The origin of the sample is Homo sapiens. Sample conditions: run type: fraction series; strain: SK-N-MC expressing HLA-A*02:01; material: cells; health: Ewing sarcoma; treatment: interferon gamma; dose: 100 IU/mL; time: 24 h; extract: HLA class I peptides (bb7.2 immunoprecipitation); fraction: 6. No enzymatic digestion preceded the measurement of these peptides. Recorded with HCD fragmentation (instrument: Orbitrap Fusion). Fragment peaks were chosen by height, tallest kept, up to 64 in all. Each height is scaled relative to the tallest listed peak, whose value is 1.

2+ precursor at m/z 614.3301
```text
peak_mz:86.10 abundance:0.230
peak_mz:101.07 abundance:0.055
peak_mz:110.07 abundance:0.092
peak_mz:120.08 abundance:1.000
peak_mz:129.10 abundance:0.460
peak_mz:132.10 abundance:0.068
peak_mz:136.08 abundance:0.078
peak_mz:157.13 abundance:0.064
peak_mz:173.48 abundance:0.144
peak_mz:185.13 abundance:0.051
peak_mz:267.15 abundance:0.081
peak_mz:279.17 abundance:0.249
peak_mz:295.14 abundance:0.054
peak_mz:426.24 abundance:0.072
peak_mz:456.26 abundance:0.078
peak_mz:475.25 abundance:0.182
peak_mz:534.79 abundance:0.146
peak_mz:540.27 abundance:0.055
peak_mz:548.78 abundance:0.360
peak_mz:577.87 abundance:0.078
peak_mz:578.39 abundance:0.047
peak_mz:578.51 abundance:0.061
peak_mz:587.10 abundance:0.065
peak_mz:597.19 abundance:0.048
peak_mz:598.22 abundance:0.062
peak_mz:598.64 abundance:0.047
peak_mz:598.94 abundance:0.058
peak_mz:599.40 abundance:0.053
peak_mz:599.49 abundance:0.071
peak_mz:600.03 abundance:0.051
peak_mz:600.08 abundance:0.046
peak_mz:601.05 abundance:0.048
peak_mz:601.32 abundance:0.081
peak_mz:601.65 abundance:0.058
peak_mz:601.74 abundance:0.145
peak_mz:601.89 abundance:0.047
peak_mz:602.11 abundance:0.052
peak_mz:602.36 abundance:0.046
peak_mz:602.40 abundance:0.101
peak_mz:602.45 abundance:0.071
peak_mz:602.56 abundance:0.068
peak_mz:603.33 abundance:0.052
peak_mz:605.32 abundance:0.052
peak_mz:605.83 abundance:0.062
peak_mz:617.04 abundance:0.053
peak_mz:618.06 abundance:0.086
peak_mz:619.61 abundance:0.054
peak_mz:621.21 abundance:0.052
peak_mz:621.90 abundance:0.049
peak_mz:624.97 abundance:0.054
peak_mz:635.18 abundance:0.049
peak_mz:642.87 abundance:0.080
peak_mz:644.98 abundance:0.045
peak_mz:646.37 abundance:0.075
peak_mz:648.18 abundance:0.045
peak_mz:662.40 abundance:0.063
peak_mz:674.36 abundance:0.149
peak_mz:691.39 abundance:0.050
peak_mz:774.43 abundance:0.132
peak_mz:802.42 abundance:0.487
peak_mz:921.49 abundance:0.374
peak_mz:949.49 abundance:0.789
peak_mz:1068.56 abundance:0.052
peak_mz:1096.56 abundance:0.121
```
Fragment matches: 132.10 (y1 +L) | 279.17 (y2 +F) | 426.24 (y3 +F) | 185.13 (b2 +AL) | 456.26 (b4 +DR) | 603.33 (b5 +F) | 674.36 (b6 +A) | 802.42 (b7 +Q) | 949.49 (b8 +F) | 475.25 (b8++) | 1096.56 (b9 +F) | 548.78 (b9++) | 540.27 (b9-NH3++) | 157.13 (a2) | 646.37 (a6) | 774.43 (a7) | 921.49 (a8) | 1068.56 (a9) | 605.32 (precursor-H2O++) | 267.15 (internal FF-CO) | 295.14 (internal FF) | 86.10 (immonium L/I) | 101.07 (immonium Q) | 120.08 (immonium F) | 605.83 (precursor-H2O++ 13C)
Possible sequences:
* ALDRFAQFFL	0.99
PTMs: none
Calculated mass: 1226.6448 Da
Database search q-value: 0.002
Taxon: Homo sapiens
Neutral mass: 1226.646 Da